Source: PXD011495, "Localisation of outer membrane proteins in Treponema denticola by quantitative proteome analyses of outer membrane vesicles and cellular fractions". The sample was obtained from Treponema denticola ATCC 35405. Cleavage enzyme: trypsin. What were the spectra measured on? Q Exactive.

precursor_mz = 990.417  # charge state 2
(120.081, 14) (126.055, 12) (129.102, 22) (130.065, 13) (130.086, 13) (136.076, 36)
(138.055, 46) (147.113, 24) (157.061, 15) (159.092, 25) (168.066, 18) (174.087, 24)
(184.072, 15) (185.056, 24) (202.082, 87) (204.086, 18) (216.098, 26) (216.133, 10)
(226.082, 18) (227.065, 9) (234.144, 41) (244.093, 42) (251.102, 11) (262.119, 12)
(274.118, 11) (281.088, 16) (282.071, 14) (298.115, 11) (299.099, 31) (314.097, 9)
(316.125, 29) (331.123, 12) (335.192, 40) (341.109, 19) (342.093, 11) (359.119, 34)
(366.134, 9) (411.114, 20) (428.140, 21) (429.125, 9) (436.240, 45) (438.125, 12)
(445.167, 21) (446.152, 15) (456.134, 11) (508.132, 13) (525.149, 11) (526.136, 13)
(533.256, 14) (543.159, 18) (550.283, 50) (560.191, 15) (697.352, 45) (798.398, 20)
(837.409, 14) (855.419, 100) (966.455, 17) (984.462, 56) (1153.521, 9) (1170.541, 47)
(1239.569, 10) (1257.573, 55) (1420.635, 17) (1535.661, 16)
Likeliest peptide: NSNEDYSWEGTFNTTSK, very high, 99%
Modified residues: none; Formula: C84H118N22O34; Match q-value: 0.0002; Taxon: Treponema denticola
Explained peaks:
(120.081, 14)(imm(F)) (126.055, 12)(none) (129.102, 22)(y1-H2O+) (130.065, 13)(none) (130.086, 13)(y1-NH3+) (136.076, 36)(imm(Y))
(138.055, 46)(none) (147.113, 24)(y1+) (157.061, 15)(none) (159.092, 25)(imm(W)) (168.066, 18)(none) (174.087, 24)(a2+)
(184.072, 15)(b2-H2O+) (185.056, 24)(b2-NH3+) (202.082, 87)(b2+) (204.086, 18)(none) (216.098, 26)(int(NT)) (216.133, 10)(y2-H2O+)
(226.082, 18)(int(NE-H2O)) (227.065, 9)(none) (234.144, 41)(y2+) (244.093, 42)(int(NE)) (251.102, 11)(int(YS)) (262.119, 12)(int(FN))
(274.118, 11)(int(SW)) (281.088, 16)(none) (282.071, 14)(none) (298.115, 11)(b3-H2O+) (299.099, 31)(b3-NH3+) (314.097, 9)(none)
(316.125, 29)(b3+) (331.123, 12)(int(SNE)) (335.192, 40)(y3+) (341.109, 19)(int(NED-H2O)) (342.093, 11)(none) (359.119, 34)(int(NED))
(366.134, 9)(none) (411.114, 20)(none) (428.140, 21)(b4-NH3+) (429.125, 9)(none) (436.240, 45)(y4+) (438.125, 12)(none)
(445.167, 21)(b4+) (446.152, 15)(int(SNED)) (456.134, 11)(none) (508.132, 13)(none) (525.149, 11)(none) (526.136, 13)(none)
(533.256, 14)(y5-NH3+) (543.159, 18)(none) (550.283, 50)(y5+) (560.191, 15)(b5+) (697.352, 45)(y6+) (798.398, 20)(y7+)
(837.409, 14)(y8-H2O+) (855.419, 100)(y8+) (966.455, 17)(y9-H2O+) (984.462, 56)(y9+) (1153.521, 9)(y10-NH3+) (1170.541, 47)(y10+)
(1239.569, 10)(y11-H2O+) (1257.573, 55)(y11+) (1420.635, 17)(y12+) (1535.661, 16)(y13+)